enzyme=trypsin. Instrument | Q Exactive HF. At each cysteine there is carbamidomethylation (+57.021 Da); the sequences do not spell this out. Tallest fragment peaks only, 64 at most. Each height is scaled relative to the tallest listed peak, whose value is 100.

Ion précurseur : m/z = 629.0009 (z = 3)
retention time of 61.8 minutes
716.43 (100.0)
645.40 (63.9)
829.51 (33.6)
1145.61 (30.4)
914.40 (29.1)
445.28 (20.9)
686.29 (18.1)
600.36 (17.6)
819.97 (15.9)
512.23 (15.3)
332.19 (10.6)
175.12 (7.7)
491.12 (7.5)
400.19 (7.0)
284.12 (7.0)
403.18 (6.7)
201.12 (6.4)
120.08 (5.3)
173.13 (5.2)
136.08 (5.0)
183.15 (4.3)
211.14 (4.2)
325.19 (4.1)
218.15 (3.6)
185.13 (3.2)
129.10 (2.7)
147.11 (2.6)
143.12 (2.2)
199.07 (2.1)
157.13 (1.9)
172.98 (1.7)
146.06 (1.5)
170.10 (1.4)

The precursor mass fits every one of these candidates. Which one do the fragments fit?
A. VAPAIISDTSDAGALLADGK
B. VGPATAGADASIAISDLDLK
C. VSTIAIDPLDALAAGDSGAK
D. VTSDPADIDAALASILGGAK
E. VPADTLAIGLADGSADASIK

Answer: D (VTSDPADIDAALASILGGAK).

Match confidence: high, 99%
Fragment annotation: {"y1-H2O": 129.10, "y1": 147.11, "AL-CO internal": 157.13, "a2": 173.13, "AL internal": 185.13, "b2": 201.12, "y2": 218.15, "DPA internal": 284.12, "y4": 332.19, "b4": 403.18, "y5": 445.28, "PADID internal": 512.23, "y13++": 600.36, "y7": 645.40, "b7": 686.29, "y8": 716.43, "y9": 829.51, "b9": 914.40}